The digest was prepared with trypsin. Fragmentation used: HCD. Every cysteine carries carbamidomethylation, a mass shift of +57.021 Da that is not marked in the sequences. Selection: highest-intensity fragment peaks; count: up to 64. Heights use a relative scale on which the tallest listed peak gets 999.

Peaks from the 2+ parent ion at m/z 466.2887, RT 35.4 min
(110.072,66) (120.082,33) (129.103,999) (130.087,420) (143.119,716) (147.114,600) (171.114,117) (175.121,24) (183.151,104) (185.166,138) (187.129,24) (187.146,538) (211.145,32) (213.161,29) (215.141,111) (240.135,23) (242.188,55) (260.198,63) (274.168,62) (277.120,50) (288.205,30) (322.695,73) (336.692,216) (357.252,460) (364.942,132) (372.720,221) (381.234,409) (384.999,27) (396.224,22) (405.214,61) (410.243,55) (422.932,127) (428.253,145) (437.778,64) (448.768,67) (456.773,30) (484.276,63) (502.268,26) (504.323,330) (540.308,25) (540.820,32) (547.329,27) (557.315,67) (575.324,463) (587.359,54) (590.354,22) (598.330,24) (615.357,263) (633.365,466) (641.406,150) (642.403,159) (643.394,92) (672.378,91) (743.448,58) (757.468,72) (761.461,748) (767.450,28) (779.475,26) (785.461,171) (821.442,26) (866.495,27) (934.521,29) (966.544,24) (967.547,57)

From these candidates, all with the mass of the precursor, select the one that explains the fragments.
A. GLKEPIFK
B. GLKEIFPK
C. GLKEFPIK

Choose C, GLKEFPIK.

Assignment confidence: firm, 99%
Interpreted peaks: 129.103 -> y1-H2O | 761.461 -> y6 | 143.119 -> a2 | 147.114 -> y1 | 633.365 -> y5 | 575.324 -> b5 | 357.252 -> y3 | 130.087 -> y1-NH3 | 381.234 -> y6++ | 504.323 -> y4 | 615.357 -> y5-H2O | 372.720 -> y6-NH3++ | 336.692 -> b6++ | 785.461 -> b7 | 428.253 -> b4 | 171.114 -> b2 | 183.151 -> internal PI-CO | 672.378 -> b6 | 757.468 -> a7 | 557.315 -> b5-H2O | 437.778 -> y7++ | 260.198 -> y2 | 405.214 -> internal KEF | 743.448 -> y6-H2O | 410.243 -> b4-H2O | 242.188 -> y2-H2O | 277.120 -> internal EF | 120.082 -> Imm-F | 211.145 -> internal PI | 767.450 -> b7-H2O | 547.329 -> a5 | 502.268 -> internal KEFP